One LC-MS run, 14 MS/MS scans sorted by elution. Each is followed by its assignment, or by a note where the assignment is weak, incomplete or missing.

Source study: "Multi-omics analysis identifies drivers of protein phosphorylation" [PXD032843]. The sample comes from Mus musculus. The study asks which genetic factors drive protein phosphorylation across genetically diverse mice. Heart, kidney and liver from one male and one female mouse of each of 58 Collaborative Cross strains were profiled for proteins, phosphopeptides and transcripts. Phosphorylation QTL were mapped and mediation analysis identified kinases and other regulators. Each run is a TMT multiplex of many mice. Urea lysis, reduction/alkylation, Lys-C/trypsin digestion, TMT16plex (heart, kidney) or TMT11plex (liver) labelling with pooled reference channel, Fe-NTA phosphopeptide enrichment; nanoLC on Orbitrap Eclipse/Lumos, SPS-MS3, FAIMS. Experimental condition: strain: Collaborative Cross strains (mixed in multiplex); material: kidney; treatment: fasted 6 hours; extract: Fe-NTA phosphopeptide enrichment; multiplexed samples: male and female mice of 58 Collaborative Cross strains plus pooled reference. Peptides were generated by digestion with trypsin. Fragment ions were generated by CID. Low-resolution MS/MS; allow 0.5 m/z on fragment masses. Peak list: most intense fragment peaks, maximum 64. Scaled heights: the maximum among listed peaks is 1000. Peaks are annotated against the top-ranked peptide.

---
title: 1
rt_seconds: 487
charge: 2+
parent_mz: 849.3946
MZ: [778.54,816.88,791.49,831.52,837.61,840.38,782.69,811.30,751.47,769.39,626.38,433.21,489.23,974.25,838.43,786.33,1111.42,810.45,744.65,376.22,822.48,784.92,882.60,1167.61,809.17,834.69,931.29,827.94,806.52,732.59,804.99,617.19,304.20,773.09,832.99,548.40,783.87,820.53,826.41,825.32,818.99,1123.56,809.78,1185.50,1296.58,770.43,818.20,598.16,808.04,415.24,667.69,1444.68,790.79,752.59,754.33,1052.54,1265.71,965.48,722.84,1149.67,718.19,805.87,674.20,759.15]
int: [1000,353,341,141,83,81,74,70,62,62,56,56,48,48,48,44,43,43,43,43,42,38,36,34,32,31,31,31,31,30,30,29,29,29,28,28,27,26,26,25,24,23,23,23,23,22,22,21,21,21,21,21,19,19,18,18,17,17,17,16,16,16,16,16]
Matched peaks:
m/z 304.20: y2
m/z 376.22: b1
m/z 415.24: y3-H2O
m/z 433.21: y3
m/z 489.23: b2
m/z 617.19: y5-H3PO4
m/z 626.38: b3
m/z 718.19: y6-H3PO4
m/z 840.38: precursor-H2O^2
m/z 882.60: b6
m/z 1052.54: b8-H3PO4
m/z 1111.42: y10-H3PO4
m/z 1167.61: b9-H3PO4
m/z 1296.58: b10-H3PO4
Possible peptides:
  (tmtpro)-ALHGAQTS(ph)DEER [55%]
  (tmtpro)-ALHGAQT(ph)SDEER [35%]

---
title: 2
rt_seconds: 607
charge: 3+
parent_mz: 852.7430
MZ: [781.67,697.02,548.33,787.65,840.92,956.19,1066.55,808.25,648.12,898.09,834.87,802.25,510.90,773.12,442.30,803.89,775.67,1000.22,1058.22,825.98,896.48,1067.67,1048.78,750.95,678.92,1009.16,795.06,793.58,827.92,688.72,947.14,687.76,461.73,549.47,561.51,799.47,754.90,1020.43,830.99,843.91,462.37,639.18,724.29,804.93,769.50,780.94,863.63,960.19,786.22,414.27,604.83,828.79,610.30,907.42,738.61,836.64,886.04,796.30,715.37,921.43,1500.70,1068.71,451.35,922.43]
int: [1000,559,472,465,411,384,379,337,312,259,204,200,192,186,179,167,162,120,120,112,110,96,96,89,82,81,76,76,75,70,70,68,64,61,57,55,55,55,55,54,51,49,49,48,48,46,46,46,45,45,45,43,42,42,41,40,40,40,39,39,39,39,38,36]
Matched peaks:
m/z 414.27: a1
m/z 442.30: b1
m/z 451.35: y1
m/z 461.73: y6-H3PO4^2
m/z 510.90: y6^2
m/z 548.33: y2
m/z 549.47: y2+i
m/z 561.51: y7^2
m/z 604.83: y8^2
m/z 610.30: b3
m/z 687.76: y10-H3PO4^2
m/z 715.37: y3
m/z 738.61: y11-H3PO4^2
m/z 786.22: y4
m/z 787.65: y11^2
m/z 808.25: b13-H2O^2
m/z 830.99: y12^2
m/z 896.48: b6
m/z 956.19: b16-H3PO4^2
m/z 1009.16: y17-H3PO4^2 or y16^2
m/z 1020.43: y6
m/z 1058.22: y17^2
m/z 1066.55: b8-H2O
m/z 1067.67: b8-H2O+i
Possible peptides:
  (tmtpro)-HPASAQSTPS(ph)STPHAS(ph)PK(tmtpro) [50%]
  (tmtpro)-HPASAQST(ph)PSSTPHAS(ph)PK(tmtpro) [25%]
  (tmtpro)-HPASAQSTPSST(ph)PHAS(ph)PK(tmtpro) [10%]
  (tmtpro)-HPASAQSTPSS(ph)TPHAS(ph)PK(tmtpro) [5%]

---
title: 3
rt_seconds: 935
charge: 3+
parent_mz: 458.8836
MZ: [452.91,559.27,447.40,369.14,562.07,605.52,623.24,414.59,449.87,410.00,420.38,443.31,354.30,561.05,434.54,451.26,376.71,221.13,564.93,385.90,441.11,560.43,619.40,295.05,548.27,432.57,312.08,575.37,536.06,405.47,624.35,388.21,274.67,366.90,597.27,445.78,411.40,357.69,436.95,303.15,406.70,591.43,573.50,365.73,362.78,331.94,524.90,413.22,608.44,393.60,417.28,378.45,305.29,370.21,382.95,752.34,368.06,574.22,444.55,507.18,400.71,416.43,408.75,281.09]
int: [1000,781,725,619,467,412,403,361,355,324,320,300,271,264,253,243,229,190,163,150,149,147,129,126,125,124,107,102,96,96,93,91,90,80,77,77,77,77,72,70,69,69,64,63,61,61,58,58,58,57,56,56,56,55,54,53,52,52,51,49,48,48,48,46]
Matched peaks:
m/z 312.08: y5^2
m/z 369.14: y3
m/z 370.21: y3+i
m/z 376.71: b4^2 or y6-H2O^2
m/z 385.90: y6^2
m/z 414.59: y7^2
m/z 420.38: b5^2
m/z 452.91: precursor-H2O^3
m/z 536.06: y4
m/z 548.27: b2
m/z 605.52: b3
m/z 623.24: y5
m/z 624.35: y5+i
Possible peptides:
  (tmtpro)-ENGFSS(ph)PPR [95%]
Modifications: a TMTpro tag on the N-terminus and phosphorylation on S6 | Molecular formula: C50[13C]7H89N14[15N]2O21P | Share of listed intensity explained: 36%

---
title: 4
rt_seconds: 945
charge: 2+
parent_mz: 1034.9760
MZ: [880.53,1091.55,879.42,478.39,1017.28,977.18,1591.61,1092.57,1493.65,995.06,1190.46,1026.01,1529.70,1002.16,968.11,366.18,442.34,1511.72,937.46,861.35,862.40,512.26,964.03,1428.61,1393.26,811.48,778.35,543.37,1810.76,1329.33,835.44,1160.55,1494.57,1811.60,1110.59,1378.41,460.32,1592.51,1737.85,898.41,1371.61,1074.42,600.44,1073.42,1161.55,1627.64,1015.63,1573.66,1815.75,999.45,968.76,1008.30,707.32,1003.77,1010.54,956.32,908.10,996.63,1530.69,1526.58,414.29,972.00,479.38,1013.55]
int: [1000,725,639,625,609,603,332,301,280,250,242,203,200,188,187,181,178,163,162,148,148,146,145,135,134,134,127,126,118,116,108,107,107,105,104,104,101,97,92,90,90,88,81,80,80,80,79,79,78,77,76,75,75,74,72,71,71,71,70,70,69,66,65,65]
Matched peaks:
m/z 414.29: a1
m/z 442.34: b1
m/z 460.32: y4-H2O
m/z 478.39: y4
m/z 479.38: y4+i
m/z 543.37: b2
m/z 600.44: b3
m/z 707.32: y6
m/z 778.35: y7
m/z 811.48: b5
m/z 861.35: y8-H2O
m/z 879.42: y8
m/z 880.53: b6-H3PO4
m/z 898.41: b14^2
m/z 1026.01: precursor-H2O^2
m/z 1073.42: y10-H2O
m/z 1074.42: y10-NH3
m/z 1091.55: y10
m/z 1092.57: y10+i
m/z 1160.55: y11-H3PO4
m/z 1161.55: y11-H3PO4+i
m/z 1190.46: b8
m/z 1371.61: y13-H3PO4
m/z 1428.61: y14-H3PO4
m/z 1493.65: b12-H3PO4
m/z 1494.57: b12-H3PO4+i
m/z 1526.58: y14
m/z 1529.70: y15-H3PO4
m/z 1530.69: y15-H3PO4+i
m/z 1573.66: b12-H2O
m/z 1591.61: b12
m/z 1592.51: b12+i
m/z 1627.64: y15
Possible peptides:
  (tmtpro)-HTGPNS(ph)PDTANDGFVR [99%]
Modifications: a TMTpro tag on the N-terminus and phosphorylation on S6 | Molecular formula: C78[13C]7H131N24[15N]2O32P | Share of listed intensity explained: 60%

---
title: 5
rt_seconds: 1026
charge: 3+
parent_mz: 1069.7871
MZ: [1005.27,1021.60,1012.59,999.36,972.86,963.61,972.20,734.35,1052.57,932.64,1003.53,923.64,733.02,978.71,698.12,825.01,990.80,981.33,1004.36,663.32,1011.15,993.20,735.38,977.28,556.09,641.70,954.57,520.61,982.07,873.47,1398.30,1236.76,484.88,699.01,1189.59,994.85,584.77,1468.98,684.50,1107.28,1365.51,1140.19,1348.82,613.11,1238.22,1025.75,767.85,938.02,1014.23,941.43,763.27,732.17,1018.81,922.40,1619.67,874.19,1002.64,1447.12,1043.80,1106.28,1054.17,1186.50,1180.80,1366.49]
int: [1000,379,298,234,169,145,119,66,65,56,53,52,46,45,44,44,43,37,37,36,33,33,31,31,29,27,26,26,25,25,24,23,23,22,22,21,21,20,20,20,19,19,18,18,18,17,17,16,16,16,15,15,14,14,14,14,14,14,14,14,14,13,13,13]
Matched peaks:
m/z 484.88: b7^2
m/z 663.32: b4
m/z 698.12: b13^2
m/z 734.35: b5
m/z 735.38: b5+i
m/z 873.47: b16-H3PO4^2
m/z 963.61: y17^2
m/z 972.20: y19-H3PO4^2
m/z 977.28: y10
m/z 1012.59: y19-NH3^2
m/z 1189.59: b22-H3PO4^2
Possible peptides:
  (tmtpro)-SEAAAPHAAGGGLS(ph)S(ph)DEEEGTSSQAEAAR [90%]
Modifications: a TMTpro tag on the N-terminus, phosphorylation on S14 and phosphorylation on S15 | Molecular formula: C116[13C]7H198N36[15N]2O58P2 | Share of listed intensity explained: 22%

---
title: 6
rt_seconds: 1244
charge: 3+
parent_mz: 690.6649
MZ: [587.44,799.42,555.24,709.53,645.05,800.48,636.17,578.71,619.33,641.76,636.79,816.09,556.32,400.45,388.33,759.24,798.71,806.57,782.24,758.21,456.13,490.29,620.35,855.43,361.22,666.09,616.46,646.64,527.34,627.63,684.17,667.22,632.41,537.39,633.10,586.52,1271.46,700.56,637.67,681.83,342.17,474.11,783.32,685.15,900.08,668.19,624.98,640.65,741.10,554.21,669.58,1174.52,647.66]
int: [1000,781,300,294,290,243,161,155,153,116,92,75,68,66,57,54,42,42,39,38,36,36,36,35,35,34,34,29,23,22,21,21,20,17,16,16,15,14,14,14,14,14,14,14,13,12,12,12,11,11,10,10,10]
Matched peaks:
m/z 342.17: b3-H3PO4
m/z 361.22: y3
m/z 400.45: y7^2
m/z 456.13: b4-H3PO4
m/z 555.24: b5-H3PO4
m/z 556.32: b5-H3PO4+i
m/z 587.44: b8-H3PO4^2 or y13^3
m/z 616.46: y8^2
m/z 636.79: b8^2
m/z 645.05: y9^2
m/z 709.53: y10^2
m/z 759.24: y11^2
m/z 782.24: b6
m/z 783.32: b6+i
m/z 799.42: y7
m/z 800.48: y7+i
m/z 806.57: b12-H3PO4^2
m/z 816.09: y12^2
m/z 855.43: b12^2
Possible peptides:
  (ac)-S(ph)TENVEGK(tmtpro)PNNLGER [65%]
  (ac)-ST(ph)ENVEGK(tmtpro)PNNLGER [35%]

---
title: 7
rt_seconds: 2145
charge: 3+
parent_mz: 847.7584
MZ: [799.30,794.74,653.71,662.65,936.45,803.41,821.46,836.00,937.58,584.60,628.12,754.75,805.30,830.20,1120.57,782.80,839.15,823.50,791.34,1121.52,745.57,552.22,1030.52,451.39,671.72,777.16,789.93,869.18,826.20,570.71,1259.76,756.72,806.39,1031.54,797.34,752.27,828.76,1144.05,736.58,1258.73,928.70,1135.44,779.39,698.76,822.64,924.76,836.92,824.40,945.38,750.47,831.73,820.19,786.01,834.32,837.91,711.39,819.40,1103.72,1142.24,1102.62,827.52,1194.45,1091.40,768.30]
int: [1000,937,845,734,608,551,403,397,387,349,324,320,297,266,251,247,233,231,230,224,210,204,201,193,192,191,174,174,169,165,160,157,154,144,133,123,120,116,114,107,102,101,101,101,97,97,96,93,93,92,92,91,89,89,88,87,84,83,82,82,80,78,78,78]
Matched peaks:
m/z 451.39: y1
m/z 552.22: y2
m/z 584.60: b7^2
m/z 628.12: b8^2
m/z 662.65: b9-H3PO4^2
m/z 711.39: b9^2
m/z 752.27: y4
m/z 754.75: b11-H3PO4^2
m/z 803.41: b11^2
m/z 805.30: b4
m/z 806.39: b4+i
m/z 820.19: y12^2 or y13-H3PO4^2
m/z 869.18: y13^2
m/z 936.45: y6
m/z 937.58: y6+i
m/z 1030.52: b6
m/z 1031.54: b6+i
m/z 1120.57: y8
m/z 1121.52: y8+i
Possible peptides:
  (tmtpro)-GWQEPQHSS(ph)PSPSVTTK(tmtpro) [80%]
  (tmtpro)-GWQEPQHSSPS(ph)PSVTTK(tmtpro) [10%]
  (tmtpro)-GWQEPQHS(ph)SPSPSVTTK(tmtpro) [10%]

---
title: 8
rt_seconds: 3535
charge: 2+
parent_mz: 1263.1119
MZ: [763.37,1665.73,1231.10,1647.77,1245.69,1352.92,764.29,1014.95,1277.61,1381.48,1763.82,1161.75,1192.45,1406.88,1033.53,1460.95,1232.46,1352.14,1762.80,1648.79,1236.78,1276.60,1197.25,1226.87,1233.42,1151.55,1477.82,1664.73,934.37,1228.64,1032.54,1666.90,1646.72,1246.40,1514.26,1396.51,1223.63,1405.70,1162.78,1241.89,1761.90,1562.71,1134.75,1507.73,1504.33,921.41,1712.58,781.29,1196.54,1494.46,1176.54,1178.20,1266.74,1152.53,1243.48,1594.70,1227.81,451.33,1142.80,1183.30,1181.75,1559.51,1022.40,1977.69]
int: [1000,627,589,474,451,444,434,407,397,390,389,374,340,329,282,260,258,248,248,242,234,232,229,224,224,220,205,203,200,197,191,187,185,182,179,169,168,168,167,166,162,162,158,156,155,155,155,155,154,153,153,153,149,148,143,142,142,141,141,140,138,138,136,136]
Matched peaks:
m/z 451.33: y1
m/z 763.37: b4
m/z 764.29: b4+i
m/z 921.41: y6-H3PO4
m/z 1022.40: y7-H3PO4
m/z 1032.54: b7
m/z 1151.55: y8-H3PO4
m/z 1152.53: y8-H3PO4+i
m/z 1161.75: b8
m/z 1162.78: b8+i
m/z 1232.46: y8-NH3
m/z 1233.42: y8-NH3+i
m/z 1266.74: y9-H3PO4
m/z 1276.60: b9
m/z 1405.70: b10
m/z 1646.72: b13-H2O
m/z 1664.73: b13 or y13-H3PO4
m/z 1761.90: b14-NH3
m/z 1762.80: y13
Possible peptides:
  (tmtpro)-ELTDGLVEDETGTNS(ph)EK(tmtpro) [50%]
  (tmtpro)-ELTDGLVEDET(ph)GTNSEK(tmtpro) [25%]
  (tmtpro)-ELTDGLVEDETGT(ph)NSEK(tmtpro) [20%]

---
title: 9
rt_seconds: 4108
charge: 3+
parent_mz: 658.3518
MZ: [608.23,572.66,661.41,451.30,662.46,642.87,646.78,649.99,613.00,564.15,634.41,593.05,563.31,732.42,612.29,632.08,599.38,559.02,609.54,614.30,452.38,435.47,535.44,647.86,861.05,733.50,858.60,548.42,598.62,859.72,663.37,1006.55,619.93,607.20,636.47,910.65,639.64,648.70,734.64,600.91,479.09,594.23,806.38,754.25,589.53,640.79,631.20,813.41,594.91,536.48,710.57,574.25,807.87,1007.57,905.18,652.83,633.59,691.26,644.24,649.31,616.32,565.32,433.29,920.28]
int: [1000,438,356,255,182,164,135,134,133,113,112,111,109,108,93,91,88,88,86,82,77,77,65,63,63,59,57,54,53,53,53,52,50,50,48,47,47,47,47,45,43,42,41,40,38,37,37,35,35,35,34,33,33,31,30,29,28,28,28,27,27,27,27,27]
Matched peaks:
m/z 451.30: y1
m/z 452.38: y1+i
m/z 564.15: y2
m/z 565.32: y2+i
m/z 572.66: b8-H3PO4^2
m/z 593.05: y8^2
m/z 608.23: b9-H3PO4^2
m/z 612.29: b8-H2O^2
m/z 642.87: y9^2
m/z 661.41: y3
m/z 662.46: y3+i
m/z 691.26: b4-H3PO4
m/z 732.42: y4
m/z 733.50: y4+i
m/z 806.38: b5-H3PO4
m/z 1006.55: b7-H3PO4
m/z 1007.57: b7-H3PO4+i
Possible peptides:
  (tmtpro)-S(ph)MSVDLSHAPLK(tmtpro) [55%]
  (tmtpro)-SMS(ph)VDLSHAPLK(tmtpro) [45%]

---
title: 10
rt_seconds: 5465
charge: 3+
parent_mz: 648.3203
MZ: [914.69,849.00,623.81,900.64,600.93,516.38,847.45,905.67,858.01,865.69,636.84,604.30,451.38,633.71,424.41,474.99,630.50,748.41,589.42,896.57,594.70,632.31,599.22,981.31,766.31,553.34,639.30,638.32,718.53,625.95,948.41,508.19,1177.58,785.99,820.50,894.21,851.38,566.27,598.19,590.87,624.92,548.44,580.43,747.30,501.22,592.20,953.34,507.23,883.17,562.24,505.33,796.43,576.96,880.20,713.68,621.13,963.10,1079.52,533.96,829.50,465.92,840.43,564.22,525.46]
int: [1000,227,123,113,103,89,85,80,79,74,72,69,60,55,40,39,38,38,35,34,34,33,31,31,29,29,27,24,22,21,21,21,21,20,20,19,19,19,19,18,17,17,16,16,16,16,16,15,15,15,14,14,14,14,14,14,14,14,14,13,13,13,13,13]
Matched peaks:
m/z 516.38: b7-H2O^2
m/z 599.22: y6
m/z 623.81: b9-H3PO4^2
m/z 748.41: b4
m/z 766.31: y7
m/z 785.99: b11^2
m/z 847.45: b5
m/z 849.00: b13-H2O^2
m/z 858.01: b13^2
m/z 865.69: b14-H3PO4^2
m/z 905.67: b14-H2O^2
m/z 914.69: b14^2
m/z 948.41: b6
m/z 1177.58: b8
Possible peptides:
  (tmtpro)-SIGWVTTQS(ph)PESGIP [85%]
Modifications: a TMTpro tag on the N-terminus and phosphorylation on S9 | Molecular formula: C77[13C]7H133N18[15N]2O30P | Share of listed intensity explained: 58%

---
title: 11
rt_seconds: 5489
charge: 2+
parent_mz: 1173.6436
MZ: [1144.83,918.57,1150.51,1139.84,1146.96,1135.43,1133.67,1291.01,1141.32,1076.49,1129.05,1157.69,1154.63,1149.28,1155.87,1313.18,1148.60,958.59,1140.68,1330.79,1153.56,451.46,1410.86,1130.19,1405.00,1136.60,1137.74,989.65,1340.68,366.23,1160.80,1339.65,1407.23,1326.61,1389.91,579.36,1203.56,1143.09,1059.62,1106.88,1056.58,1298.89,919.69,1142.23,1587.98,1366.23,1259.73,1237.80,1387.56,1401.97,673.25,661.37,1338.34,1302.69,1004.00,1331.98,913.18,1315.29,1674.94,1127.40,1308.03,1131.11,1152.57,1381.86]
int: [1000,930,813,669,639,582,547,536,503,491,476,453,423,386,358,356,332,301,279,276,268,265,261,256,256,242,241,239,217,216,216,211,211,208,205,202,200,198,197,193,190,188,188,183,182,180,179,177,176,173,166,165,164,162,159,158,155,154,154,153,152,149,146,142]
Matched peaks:
m/z 451.46: y1
m/z 579.36: y3
m/z 661.37: b4-H3PO4
m/z 918.57: y6
m/z 919.69: y6+i
m/z 958.59: b7-H3PO4
m/z 989.65: y7
m/z 1056.58: b7
m/z 1059.62: b8-H3PO4 or y8-NH3
m/z 1076.49: y8
m/z 1157.69: b8
m/z 1259.73: b10-H3PO4
m/z 1291.01: y10
m/z 1330.79: b11-H3PO4
m/z 1331.98: b11-H3PO4+i
m/z 1339.65: b10-H2O
m/z 1389.91: y11
m/z 1410.86: b11-H2O
m/z 1587.98: y13
Possible peptides:
  (tmtpro)-SLSS(ph)PTVTLSAPLEGAK(tmtpro) [55%]
  (tmtpro)-SLS(ph)SPTVTLSAPLEGAK(tmtpro) [20%]
  (tmtpro)-S(ph)LSSPTVTLSAPLEGAK(tmtpro) [20%]

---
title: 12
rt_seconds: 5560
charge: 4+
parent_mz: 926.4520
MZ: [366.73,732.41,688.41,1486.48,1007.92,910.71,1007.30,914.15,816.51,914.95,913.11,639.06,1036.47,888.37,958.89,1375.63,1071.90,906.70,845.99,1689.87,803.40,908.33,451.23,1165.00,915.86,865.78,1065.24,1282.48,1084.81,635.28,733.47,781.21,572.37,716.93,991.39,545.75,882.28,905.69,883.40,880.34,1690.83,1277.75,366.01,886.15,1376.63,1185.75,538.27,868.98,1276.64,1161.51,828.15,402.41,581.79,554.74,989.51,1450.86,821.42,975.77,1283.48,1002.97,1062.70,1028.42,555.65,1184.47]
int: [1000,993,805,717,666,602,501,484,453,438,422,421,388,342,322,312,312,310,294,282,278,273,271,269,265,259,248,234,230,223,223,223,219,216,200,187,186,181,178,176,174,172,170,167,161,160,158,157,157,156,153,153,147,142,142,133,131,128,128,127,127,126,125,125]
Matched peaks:
m/z 366.73: y4^2
m/z 402.41: y5^2
m/z 451.23: y1
m/z 538.27: y2
m/z 545.75: b7^2
m/z 635.28: y3
m/z 688.41: b10^2
m/z 716.93: b11^2
m/z 732.41: y4
m/z 733.47: y4+i
m/z 803.40: y5
m/z 816.51: y13^2
m/z 888.37: b5
m/z 958.89: y16^2
m/z 1007.92: y17^2
m/z 1036.47: b17^2
m/z 1065.24: b18^2
m/z 1071.90: y18^2
m/z 1161.51: b8
m/z 1165.00: y20^2 or y21-H3PO4^2
m/z 1276.64: b9
m/z 1375.63: b10
m/z 1376.63: b10+i
m/z 1450.86: b25^2
m/z 1486.48: b26^2
m/z 1689.87: b13
m/z 1690.83: b13+i
Possible peptides:
  (tmtpro)-LIDLEDSADVGEQPGEVGYSGS(ph)PAEAPPSK(tmtpro) [60%]
  (tmtpro)-LIDLEDSADVGEQPGEVGYS(ph)GSPAEAPPSK(tmtpro) [15%]
  (tmtpro)-LIDLEDSADVGEQPGEVGY(ph)SGSPAEAPPSK(tmtpro) [10%]

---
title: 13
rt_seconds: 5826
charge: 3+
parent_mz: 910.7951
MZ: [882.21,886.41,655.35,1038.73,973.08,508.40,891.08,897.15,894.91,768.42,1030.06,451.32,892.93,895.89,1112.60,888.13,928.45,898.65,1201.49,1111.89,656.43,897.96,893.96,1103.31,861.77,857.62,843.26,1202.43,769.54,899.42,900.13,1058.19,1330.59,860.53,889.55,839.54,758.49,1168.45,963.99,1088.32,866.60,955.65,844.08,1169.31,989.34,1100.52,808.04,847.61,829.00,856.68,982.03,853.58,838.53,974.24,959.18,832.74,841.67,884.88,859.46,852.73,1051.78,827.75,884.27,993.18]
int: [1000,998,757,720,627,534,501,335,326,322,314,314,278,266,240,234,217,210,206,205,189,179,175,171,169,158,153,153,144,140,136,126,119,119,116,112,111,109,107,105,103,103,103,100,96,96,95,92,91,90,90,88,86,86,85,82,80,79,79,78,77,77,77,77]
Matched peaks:
m/z 451.32: y1
m/z 508.40: y2
m/z 655.35: y3
m/z 656.43: y3+i
m/z 768.42: y4
m/z 769.54: y4+i
m/z 808.04: b12-H2O^2
m/z 839.54: y5
m/z 852.73: b13^2
m/z 886.41: y14^2
m/z 973.08: b16-H2O^2
m/z 982.03: b16^2
m/z 1038.73: b17^2
m/z 1088.32: b7
m/z 1111.89: b18^2
m/z 1201.49: b8
m/z 1202.43: b8+i
m/z 1330.59: b9
Possible peptides:
  (tmtpro)-ATLS(ph)DSEIETNSATSAIFGK(tmtpro) [45%]
  (tmtpro)-ATLSDS(ph)EIETNSATSAIFGK(tmtpro) [25%]
  (tmtpro)-AT(ph)LSDSEIETNSATSAIFGK(tmtpro) [20%]

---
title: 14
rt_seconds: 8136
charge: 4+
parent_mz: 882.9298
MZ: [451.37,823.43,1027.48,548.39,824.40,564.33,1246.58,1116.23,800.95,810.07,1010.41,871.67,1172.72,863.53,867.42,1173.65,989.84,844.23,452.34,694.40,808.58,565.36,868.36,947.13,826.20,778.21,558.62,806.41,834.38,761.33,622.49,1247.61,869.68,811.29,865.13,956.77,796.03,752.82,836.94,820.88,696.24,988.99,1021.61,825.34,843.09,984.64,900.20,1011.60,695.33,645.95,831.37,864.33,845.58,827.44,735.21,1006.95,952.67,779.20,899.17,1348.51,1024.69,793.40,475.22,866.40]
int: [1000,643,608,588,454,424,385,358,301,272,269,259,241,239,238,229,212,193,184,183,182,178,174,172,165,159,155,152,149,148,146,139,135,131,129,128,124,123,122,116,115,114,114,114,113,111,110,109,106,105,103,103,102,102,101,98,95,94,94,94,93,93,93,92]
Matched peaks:
m/z 451.37: y1
m/z 452.34: y1+i
m/z 564.33: y2
m/z 565.36: y2+i
m/z 694.40: b3
m/z 695.33: b3+i
m/z 808.58: y4
m/z 823.43: b4
m/z 866.40: b11^2
m/z 1116.23: b15^2
m/z 1172.72: b16^2
Possible peptides:
  (tmtpro)-EFLEPDS(ph)WETLDQQQLFTEDELK(tmtpro) [85%]
  (tmtpro)-EFLEPDSWET(ph)LDQQQLFTEDELK(tmtpro) [5%]
Modifications: a TMTpro tag on the N-terminus, phosphorylation on S7 and a TMTpro tag on K23 | Molecular formula: C143[13C]14H237N30[15N]4O55P | Share of listed intensity explained: 28%